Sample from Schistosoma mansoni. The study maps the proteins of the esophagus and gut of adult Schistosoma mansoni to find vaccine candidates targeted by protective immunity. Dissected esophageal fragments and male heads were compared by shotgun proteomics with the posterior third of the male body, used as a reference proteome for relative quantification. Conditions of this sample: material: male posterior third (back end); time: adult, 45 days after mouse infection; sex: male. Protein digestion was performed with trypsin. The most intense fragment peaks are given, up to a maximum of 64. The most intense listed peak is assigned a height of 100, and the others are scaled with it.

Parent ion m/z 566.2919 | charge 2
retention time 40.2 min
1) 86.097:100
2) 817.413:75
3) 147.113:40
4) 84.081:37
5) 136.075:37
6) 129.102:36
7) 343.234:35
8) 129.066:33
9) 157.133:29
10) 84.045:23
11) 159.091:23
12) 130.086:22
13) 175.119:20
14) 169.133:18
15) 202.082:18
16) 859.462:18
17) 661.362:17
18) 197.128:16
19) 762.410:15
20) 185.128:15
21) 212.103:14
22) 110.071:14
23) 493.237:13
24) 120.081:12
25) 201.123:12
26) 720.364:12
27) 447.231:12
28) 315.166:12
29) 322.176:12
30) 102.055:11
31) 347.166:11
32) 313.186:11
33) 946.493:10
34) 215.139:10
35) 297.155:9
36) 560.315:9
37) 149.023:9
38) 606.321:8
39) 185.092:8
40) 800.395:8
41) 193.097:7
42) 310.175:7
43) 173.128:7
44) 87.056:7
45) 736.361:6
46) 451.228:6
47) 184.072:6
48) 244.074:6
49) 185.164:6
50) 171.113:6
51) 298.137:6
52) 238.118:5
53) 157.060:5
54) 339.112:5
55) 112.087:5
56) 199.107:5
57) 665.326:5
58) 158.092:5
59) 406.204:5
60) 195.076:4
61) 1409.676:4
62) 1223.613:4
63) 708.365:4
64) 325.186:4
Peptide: NSLPNLSSGSR [confident]
Modified residues: none; Molecular formula: C45H78N16O18; Calculated monoisotopic mass: 1130.5680 Da; Precursor error: +1.1 ppm; Explained intensity: 33%; Cleavages seen: 7 of 10; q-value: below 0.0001; From protein: Putative alpha-actinin (G4VBW4); Organism: Schistosoma mansoni; Observed mass: 1130.569 Da
Fragment annotation:
1) 86.097:100 (Imm-L/I)
2) 817.413:75 (y8)
3) 147.113:40 (unknown)
4) 84.081:37 (unknown)
5) 136.075:37 (unknown)
6) 129.102:36 (unknown)
7) 343.234:35 (unknown)
8) 129.066:33 (unknown)
9) 157.133:29 (unknown)
10) 84.045:23 (unknown)
11) 159.091:23 (unknown)
12) 130.086:22 (unknown)
13) 175.119:20 (y1)
14) 169.133:18 (unknown)
15) 202.082:18 (b2)
16) 859.462:18 (unknown)
17) 661.362:17 (unknown)
18) 197.128:16 (unknown)
19) 762.410:15 (unknown)
20) 185.128:15 (unknown)
21) 212.103:14 (unknown)
22) 110.071:14 (unknown)
23) 493.237:13 (y5)
24) 120.081:12 (unknown)
25) 201.123:12 (unknown)
26) 720.364:12 (y7)
27) 447.231:12 (unknown)
28) 315.166:12 (b3)
29) 322.176:12 (unknown)
30) 102.055:11 (unknown)
31) 347.166:11 (unknown)
32) 313.186:11 (unknown)
33) 946.493:10 (unknown)
34) 215.139:10 (unknown)
35) 297.155:9 (b3-H2O)
36) 560.315:9 (unknown)
37) 149.023:9 (unknown)
38) 606.321:8 (y6)
39) 185.092:8 (unknown)
40) 800.395:8 (y8-NH3)
41) 193.097:7 (unknown)
42) 310.175:7 (unknown)
43) 173.128:7 (unknown)
44) 87.056:7 (a1)
45) 736.361:6 (unknown)
46) 451.228:6 (unknown)
47) 184.072:6 (b2-H2O)
48) 244.074:6 (unknown)
49) 185.164:6 (unknown)
50) 171.113:6 (unknown)
51) 298.137:6 (b3-NH3)
52) 238.118:5 (y5-H2O^2+)
53) 157.060:5 (unknown)
54) 339.112:5 (unknown)
55) 112.087:5 (Imm-R-NH3)
56) 199.107:5 (unknown)
57) 665.326:5 (unknown)
58) 158.092:5 (y1-NH3)
59) 406.204:5 (y4)
60) 195.076:4 (unknown)
61) 1409.676:4 (unknown)
62) 1223.613:4 (unknown)
63) 708.365:4 (b7-H2O)
64) 325.186:4 (int. LPN)
Likely co-fragmented peptide: AISPTTINTGR, 2+, precursor 565.81. Ions: 185.13 b2 | 447.23 y4 | 560.32 y5 | 661.36 y6 | 762.41 y7 | 859.46 y8 | 946.49 y9